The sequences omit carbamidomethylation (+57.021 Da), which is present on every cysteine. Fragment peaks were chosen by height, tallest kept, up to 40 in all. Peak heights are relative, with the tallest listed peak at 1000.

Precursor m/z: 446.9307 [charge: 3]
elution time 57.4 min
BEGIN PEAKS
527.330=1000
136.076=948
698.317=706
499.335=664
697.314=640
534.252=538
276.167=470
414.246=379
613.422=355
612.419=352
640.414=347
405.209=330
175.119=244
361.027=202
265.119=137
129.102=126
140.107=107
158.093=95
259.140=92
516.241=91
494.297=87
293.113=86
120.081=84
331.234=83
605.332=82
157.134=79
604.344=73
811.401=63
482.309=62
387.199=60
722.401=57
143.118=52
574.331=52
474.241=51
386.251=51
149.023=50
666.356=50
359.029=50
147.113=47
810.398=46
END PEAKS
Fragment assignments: 147.113 = y1 +K, 331.234 = y2 +K(prop), 494.297 = y3 +Y, 604.344 = b5, 129.102 = y1-H2O, 605.332 = y4-NH3, 474.241 = b4-NH3, 414.246 = b7-H2O²⁺, 136.076 = imm. Y
Leading candidate: YKQALLQYK(prop)K
Assignment confidence: 40%

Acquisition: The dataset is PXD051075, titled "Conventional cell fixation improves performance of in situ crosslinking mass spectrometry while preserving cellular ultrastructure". Species listed for the study: Escherichia coli and Homo sapiens. Sample details: strain: A549; material: cells; treatment: no fixation; dose: 1 mM labeling reagent; time: 30 min labeling; medium: Ham's F-12K with 10% FBS. Proteolytic enzyme: trypsin. The peptide ions were fragmented by HCD; the mass spectrometer was Orbitrap Eclipse.